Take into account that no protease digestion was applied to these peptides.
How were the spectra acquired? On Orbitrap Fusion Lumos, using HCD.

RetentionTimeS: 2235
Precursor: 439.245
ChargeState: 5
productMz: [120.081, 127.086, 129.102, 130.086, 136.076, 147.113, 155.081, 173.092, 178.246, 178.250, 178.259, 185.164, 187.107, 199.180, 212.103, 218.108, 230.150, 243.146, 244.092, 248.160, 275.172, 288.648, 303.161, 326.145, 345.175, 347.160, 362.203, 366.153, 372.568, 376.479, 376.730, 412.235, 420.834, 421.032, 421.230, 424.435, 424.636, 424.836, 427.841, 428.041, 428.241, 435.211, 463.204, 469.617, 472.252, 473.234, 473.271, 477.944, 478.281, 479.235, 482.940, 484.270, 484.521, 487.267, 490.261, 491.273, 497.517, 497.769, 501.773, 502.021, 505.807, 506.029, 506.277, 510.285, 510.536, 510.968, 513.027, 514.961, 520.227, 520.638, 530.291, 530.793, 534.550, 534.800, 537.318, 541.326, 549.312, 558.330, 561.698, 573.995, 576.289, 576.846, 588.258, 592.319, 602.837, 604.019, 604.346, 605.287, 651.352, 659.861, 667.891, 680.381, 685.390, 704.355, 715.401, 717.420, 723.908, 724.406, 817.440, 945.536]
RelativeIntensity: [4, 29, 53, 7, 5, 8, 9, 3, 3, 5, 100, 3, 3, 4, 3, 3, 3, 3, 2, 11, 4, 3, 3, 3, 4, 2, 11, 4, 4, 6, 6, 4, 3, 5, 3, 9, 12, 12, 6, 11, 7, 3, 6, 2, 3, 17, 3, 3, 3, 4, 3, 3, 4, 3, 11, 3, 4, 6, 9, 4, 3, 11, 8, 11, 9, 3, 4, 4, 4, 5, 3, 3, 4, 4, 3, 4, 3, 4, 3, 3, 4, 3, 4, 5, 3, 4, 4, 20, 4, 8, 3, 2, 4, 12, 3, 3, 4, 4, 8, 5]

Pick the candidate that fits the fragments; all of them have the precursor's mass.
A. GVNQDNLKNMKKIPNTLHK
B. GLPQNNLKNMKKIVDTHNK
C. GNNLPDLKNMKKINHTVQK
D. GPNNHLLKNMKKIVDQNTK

Option D: GPNNHLLKNMKKIVDQNTK. Matches among the b and y ions: 1 for A, 2 for B, 2 for C and 19 for D.

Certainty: 0.99
Fragment ions: 129.102 y1-H2O, 127.086 a2, 605.287 y5, 473.234 y4-NH3, 704.355 y6, 490.261 y4, 248.160 y2, 362.203 y3, 428.041 y18(5+) 13C, 155.081 b2, 147.113 y1, 817.440 y7, 659.861 y11(2+), 428.241 y18(5+) 13C2, 130.086 y1-NH3, 463.204 internal PNNH, 427.841 y18(5+), 945.536 y8, 520.638 y13(3+), 345.175 y3-NH3, 558.330 y14(3+), 479.235 internal NNHL, 724.406 y12(2+) 13C, 723.908 y12(2+), 520.227 b5, 576.289 internal PNNHL, 366.153 internal NNH, 604.019 y15(3+), 588.258 y5-NH3, 651.352 y11-NH3(2+), 472.252 y4-H2O, 473.271 y8(2+), 602.837 y10(2+), 482.940 y12(3+), 537.318 y9(2+), 230.150 y2-H2O, 326.145 internal PNN, 715.401 y12-NH3(2+), 487.267 internal LKNM, 173.092 y3-NH3(2+)